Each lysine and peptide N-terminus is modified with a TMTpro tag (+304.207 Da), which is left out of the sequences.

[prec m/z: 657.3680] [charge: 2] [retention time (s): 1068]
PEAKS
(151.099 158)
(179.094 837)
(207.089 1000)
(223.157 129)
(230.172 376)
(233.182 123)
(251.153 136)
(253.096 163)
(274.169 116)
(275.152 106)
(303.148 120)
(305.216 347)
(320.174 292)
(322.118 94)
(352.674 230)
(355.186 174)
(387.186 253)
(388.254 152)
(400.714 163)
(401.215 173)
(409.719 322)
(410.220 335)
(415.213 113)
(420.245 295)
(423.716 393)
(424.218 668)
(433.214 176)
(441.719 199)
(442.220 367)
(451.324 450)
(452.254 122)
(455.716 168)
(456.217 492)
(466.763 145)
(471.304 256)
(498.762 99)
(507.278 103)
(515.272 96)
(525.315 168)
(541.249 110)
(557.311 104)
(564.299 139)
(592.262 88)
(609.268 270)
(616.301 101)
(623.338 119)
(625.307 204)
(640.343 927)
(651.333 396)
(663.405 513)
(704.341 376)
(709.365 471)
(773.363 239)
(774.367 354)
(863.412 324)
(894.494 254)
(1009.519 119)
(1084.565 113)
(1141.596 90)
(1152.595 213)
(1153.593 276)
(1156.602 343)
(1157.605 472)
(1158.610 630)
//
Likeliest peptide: DSGSPDK
Match probability: 0.90
Elemental formula: C43[13C]14H94N10[15N]4O20; Intensity explained: 17%; From protein: Serine/threonine-protein kinase WNK2 (Wnk2, Q3UH66); Protein positions: 557-563; Species: Mus musculus; Precursor neutral mass: 1312.721 Da
Annotated peaks: 663.405 -> y3, 451.324 -> y1, 651.333 -> b4, 305.216 -> intact tag, 863.412 -> b6, 420.245 -> b1, 894.494 -> y6, 564.299 -> b3, 623.338 -> a4, 507.278 -> b2

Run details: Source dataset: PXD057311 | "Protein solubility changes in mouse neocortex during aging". The origin of the sample is Mus musculus. Conditions of this sample: run type: fraction series; material: neocortex; fraction: basic pH fraction 42. Protease: trypsin. Note that the data were acquired on Orbitrap Exploris 480 with HCD fragmentation.